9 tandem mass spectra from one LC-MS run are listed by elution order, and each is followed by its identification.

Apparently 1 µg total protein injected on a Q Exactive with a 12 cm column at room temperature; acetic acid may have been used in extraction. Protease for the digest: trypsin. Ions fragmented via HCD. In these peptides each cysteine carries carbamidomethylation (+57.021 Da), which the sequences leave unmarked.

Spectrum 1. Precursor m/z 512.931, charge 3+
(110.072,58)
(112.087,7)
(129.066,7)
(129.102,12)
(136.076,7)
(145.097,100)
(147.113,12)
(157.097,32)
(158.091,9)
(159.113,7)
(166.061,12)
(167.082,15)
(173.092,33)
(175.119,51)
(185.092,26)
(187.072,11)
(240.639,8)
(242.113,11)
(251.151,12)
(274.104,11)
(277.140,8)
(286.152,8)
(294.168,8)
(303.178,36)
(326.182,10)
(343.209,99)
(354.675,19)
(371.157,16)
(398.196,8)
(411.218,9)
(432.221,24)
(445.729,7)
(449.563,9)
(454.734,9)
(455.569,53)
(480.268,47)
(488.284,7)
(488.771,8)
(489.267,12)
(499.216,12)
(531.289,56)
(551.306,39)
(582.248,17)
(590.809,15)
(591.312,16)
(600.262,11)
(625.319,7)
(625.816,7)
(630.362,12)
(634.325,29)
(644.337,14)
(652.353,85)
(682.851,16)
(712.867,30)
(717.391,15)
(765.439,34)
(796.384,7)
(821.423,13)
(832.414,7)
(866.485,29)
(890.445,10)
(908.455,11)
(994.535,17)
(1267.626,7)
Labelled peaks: y1 +R = 175.119, y3 +PA = 343.209, y4 +H = 480.268, y4(2+) = 240.639, y5 +A = 551.306, y6 +T = 652.353, y7 +L = 765.439, y8 +T = 866.485, y9 +Q = 994.535, y11(2+) +GE = 590.809, y12(2+) +S = 634.325, y13(2+) +P = 682.851, y13(3+) = 455.569, b2 +TA = 173.092, y1-NH3 = 158.091, y3-NH3 = 326.182, y9-H2O(2+) = 488.771, y9-NH3(2+) = 489.267, y12-H2O(2+) = 625.319, y12-NH3(2+) = 625.816, a2 = 145.097, internal PS-CO = 157.097, internal PS-H2O = 167.082, internal PS = 185.092, internal GE = 187.072, internal PSG = 242.113, internal SGE = 274.104, internal PSGE = 371.157, internal PSGEQ = 499.216, internal PSGEQT = 600.262, immonium H = 110.072, immonium R-NH3 = 112.087, y11(2+) M+1 = 591.312
Candidate: TAPSGEQTLTAHPAR (confidence 99%)
Order not shown by the fragments: T1-A2, G5-E6, P13-A14
Further peaks fit a co-eluting peptide: IHRPTTDSVVEQR/3 at m/z 513.28, with b2 = 251.151, y2 = 303.178, y3 = 432.221, y4 = 531.289, y5 = 630.362, y6 = 717.391, b7 = 821.423, y7 = 832.414, b8 = 908.455

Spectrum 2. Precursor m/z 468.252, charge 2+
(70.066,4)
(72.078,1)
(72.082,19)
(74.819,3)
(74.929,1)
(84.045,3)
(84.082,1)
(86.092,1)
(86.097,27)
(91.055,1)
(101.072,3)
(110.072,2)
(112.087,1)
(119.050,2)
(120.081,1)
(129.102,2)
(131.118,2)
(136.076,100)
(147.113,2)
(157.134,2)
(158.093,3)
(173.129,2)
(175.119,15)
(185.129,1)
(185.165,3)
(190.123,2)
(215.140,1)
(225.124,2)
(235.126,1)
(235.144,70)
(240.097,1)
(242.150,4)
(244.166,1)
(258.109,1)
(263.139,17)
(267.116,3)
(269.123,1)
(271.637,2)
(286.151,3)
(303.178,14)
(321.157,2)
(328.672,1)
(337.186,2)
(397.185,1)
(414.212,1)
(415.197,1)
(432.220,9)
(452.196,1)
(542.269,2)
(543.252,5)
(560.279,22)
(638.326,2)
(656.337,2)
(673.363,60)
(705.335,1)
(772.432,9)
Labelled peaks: y1 +R = 175.119, y2 +Q = 303.178, y3 +E = 432.220, y4 +Q = 560.279, y5 +L = 673.363, y5(2+) = 337.186, y6 +V = 772.432, b2 +YV = 263.139, y1-NH3 = 158.093, y2-NH3 = 286.151, y3-H2O = 414.212, y3-NH3 = 415.197, y4-H2O = 542.269, y4-NH3 = 543.252, y4-H2O(2+) = 271.637, y5-NH3 = 656.337, y5-NH3(2+) = 328.672, a2 = 235.144, internal QE-H2O = 240.097, internal LQ = 242.150, internal QE = 258.109, immonium V = 72.082, immonium E-H2O = 84.045, immonium L/I = 86.097, immonium Q = 101.072, immonium R-NH3 = 112.087, immonium Y = 136.076
Candidate: YVLQEQR (confidence 99%)
Order not shown by the fragments: none

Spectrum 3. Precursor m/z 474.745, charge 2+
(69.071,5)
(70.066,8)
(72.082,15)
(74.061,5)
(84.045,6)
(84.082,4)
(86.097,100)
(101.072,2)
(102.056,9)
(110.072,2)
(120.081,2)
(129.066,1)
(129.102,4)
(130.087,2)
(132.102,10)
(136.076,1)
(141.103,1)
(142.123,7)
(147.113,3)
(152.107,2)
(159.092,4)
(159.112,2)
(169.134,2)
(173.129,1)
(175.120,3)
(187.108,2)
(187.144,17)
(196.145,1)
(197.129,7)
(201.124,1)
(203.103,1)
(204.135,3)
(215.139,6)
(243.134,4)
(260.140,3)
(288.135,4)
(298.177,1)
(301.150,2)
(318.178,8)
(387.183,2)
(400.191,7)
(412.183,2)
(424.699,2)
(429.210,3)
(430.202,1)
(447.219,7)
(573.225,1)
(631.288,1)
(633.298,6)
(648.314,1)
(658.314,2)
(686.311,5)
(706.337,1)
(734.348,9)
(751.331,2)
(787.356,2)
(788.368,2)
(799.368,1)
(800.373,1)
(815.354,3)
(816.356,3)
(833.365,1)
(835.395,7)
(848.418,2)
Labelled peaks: y1 +K = 147.113, y2 +G = 204.135, y3 +N = 318.178, y4 +E = 447.219, y5 +W = 633.298, y6 +T = 734.348, y7 +T = 835.395, b2 +IT = 215.139, y1-H2O = 129.102, y1-NH3 = 130.087, y2-NH3 = 187.108, y3-NH3 = 301.150, y4-H2O = 429.210, b2-H2O = 197.129, b3-H2O = 298.177, a2 = 187.144, internal TT = 203.103, internal TW-CO = 260.140, internal TW = 288.135, immonium T = 74.061, immonium E-H2O = 84.045, immonium K-NH3 = 84.082, immonium L/I = 86.097, immonium E = 102.056, immonium W = 159.092
Candidate: ITTWENGK (confidence 99%)
Order not shown by the fragments: none

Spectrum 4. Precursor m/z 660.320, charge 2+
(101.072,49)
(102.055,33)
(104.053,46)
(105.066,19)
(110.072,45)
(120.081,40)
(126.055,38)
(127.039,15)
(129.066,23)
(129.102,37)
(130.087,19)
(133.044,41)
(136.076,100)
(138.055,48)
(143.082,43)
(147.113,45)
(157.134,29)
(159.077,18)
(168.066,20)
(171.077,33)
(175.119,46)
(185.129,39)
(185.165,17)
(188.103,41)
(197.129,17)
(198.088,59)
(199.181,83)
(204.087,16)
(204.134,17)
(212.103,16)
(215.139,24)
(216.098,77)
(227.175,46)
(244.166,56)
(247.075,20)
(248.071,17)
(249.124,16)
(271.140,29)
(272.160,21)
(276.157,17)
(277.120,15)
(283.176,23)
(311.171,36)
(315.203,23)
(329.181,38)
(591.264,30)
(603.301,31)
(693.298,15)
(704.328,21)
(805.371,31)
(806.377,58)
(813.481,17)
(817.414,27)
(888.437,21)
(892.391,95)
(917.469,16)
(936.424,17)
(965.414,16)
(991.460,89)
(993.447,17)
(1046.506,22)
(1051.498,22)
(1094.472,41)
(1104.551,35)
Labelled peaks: y1 +R = 175.119, y4 +NWQ = 603.301, y7 +SSD = 892.391, y8 +V = 991.460, y9 +I = 1104.551, b2 +NT = 216.098, b3 +I = 329.181, b2-H2O = 198.088, b3-H2O = 311.171, a2 = 188.103, immonium Q = 101.072
Candidate: NTIVSSDNWQR (confidence 99%)
Order not shown by the fragments: N1-T2, S5-D7, N8-Q10

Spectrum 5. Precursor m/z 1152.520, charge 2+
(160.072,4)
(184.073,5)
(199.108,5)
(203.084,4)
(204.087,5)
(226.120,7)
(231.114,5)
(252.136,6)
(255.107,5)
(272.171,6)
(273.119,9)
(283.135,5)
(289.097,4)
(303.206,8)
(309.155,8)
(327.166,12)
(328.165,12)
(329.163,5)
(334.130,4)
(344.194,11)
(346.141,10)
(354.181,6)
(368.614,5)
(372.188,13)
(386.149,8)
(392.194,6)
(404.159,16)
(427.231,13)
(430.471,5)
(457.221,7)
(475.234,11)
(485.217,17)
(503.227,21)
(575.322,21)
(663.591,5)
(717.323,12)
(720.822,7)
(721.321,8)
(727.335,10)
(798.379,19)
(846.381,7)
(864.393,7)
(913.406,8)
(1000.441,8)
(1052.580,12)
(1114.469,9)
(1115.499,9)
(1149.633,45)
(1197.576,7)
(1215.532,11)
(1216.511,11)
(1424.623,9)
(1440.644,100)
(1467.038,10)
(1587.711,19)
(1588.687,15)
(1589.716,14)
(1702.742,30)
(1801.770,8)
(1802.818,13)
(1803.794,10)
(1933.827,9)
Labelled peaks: y3 +GVK = 303.206, y6 +CTY = 727.335, y7 +A = 798.379, y8 +D = 913.406, y9 +S = 1000.441, y10 +N = 1114.469, y11 +T = 1215.532, y13 +PQ = 1440.644, y13(2+) = 720.822, y14 +F = 1587.711, y15 +D = 1702.742, b5 = 372.188, b6 +M = 503.227, b8 +VD = 717.323, b9 +F = 864.393, b4-H2O = 283.135, b5-H2O = 354.181, b6-H2O = 485.217, b9-H2O = 846.381, a5 = 344.194, a6 = 475.234, internal AM = 203.084, internal PQ = 226.120, internal MV = 231.114, internal GGSA = 273.119, internal PQT-H2O = 309.155, internal PQT = 327.166, internal MVD = 346.141, y13(2+) M+1 = 721.321
Candidate: VGGSAMVDFPQTNSDACTYGVK (confidence 99%)
Order not shown by the fragments: V1-A5, P10-Q11, C17-Y19, G20-K22

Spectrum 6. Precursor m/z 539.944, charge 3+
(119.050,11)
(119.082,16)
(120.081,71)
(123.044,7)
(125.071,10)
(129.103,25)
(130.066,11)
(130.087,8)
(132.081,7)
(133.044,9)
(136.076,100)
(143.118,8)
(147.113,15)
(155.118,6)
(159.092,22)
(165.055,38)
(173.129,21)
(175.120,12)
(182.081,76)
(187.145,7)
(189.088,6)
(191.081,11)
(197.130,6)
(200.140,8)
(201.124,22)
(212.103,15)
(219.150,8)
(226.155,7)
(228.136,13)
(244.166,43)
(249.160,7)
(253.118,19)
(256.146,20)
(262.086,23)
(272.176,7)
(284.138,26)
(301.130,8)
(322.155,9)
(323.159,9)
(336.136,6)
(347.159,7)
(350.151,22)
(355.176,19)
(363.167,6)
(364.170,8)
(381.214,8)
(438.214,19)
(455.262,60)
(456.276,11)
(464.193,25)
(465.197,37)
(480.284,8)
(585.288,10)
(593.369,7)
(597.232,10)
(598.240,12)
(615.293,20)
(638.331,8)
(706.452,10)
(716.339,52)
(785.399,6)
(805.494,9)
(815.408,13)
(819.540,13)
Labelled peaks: y1 +K = 147.113, y2 +P = 244.166, y4 +PN = 455.262, y4(2+) = 228.136, y5 +C = 615.293, y6 +T = 716.339, y7 +V = 815.408, b2 +LS = 201.124, y1-H2O = 129.103, y1-NH3 = 130.087, y2-H2O = 226.155, b6-H2O = 638.331, b7-H2O = 785.399, a2 = 173.129, internal PWA = 355.176, immonium F = 120.081, immonium C(cam) = 133.044, immonium W = 159.092
Candidate: LSPWATFVTCPNPK (confidence 99%)
Order not shown by the fragments: L1-S2, P3-F7, P11-N12

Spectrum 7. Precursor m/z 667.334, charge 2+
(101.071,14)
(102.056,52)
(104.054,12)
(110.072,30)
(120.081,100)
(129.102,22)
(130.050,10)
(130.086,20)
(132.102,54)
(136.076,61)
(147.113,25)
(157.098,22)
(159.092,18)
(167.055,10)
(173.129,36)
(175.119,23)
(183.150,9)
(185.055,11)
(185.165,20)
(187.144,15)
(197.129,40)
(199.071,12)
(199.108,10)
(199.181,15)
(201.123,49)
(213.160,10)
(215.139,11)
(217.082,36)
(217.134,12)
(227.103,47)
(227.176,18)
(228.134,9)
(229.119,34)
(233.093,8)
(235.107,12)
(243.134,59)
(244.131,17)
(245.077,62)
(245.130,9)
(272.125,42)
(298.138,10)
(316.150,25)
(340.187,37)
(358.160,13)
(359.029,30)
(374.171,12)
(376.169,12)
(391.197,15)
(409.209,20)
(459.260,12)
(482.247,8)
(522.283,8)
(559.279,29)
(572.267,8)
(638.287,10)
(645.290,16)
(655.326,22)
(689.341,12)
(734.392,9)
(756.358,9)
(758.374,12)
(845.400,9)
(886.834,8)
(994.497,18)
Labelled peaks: y1 +I = 132.102, y3 +DE = 376.169, b2 +VG = 157.098, b3 +D = 272.125, b6 +FPE = 645.290, b7 +L = 758.374, b8 +S = 845.400, y2-H2O = 243.134, y3-H2O = 358.160, a2 = 129.102, a3 = 244.131, internal SID-H2O = 298.138, internal SID = 316.150, internal PEL = 340.187, internal FPE = 374.171, immonium E = 102.056, immonium F = 120.081
Candidate: VGDFPELSIDEI (confidence 99%)
Order not shown by the fragments: V1-G2, F4-E6, D10-E11

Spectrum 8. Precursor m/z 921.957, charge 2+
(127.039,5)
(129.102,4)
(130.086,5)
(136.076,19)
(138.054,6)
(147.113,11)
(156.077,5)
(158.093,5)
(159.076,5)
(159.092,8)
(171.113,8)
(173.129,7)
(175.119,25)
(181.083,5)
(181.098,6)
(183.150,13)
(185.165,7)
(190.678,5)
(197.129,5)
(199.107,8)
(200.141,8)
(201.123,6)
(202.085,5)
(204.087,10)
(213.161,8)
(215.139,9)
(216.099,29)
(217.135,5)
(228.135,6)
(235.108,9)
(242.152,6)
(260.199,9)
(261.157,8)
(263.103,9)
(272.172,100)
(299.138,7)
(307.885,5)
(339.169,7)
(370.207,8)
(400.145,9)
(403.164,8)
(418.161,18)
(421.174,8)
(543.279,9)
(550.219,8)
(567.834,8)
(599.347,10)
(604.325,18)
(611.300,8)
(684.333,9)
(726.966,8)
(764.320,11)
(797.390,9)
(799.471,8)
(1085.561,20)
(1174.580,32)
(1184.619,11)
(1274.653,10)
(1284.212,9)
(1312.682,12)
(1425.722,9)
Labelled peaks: y1 +R = 175.119, y2 +P = 272.172, y9 = 1085.561, y9(2+) = 543.279, y10 +V = 1184.619, y11 +Q = 1312.682, b2 +SQ = 216.099, b4 +SD = 418.161, y1-NH3 = 158.093, b4-H2O = 400.145
Candidate: SQSDIQVFFGFVTDPR (confidence 90%)
Order not shown by the fragments: S1-Q2, S3-D4, F8-D14

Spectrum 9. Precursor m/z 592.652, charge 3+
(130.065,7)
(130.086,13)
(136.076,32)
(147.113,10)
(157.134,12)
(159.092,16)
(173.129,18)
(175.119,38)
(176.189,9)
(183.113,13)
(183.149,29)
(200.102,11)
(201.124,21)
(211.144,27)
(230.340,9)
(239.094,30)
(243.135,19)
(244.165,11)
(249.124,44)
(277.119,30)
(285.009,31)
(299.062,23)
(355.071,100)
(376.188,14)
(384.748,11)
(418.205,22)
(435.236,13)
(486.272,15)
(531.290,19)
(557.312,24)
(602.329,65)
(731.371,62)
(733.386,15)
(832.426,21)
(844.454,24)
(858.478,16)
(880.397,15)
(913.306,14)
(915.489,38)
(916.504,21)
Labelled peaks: y1 +R = 175.119, y3 +QD = 418.205, y4 +I = 531.290, y5 +A = 602.329, y6 +E = 731.371, y7 +L = 844.454, y8 +A = 915.489, b2 +EF = 277.119, b3 +V = 376.188, a2 = 249.124, internal PLFQ = 486.272, internal PLFQA = 557.312
Candidate: EFVPLFQALEAIQDR (confidence 99%)
Order not shown by the fragments: E1-F2, P4-Q7, Q13-D14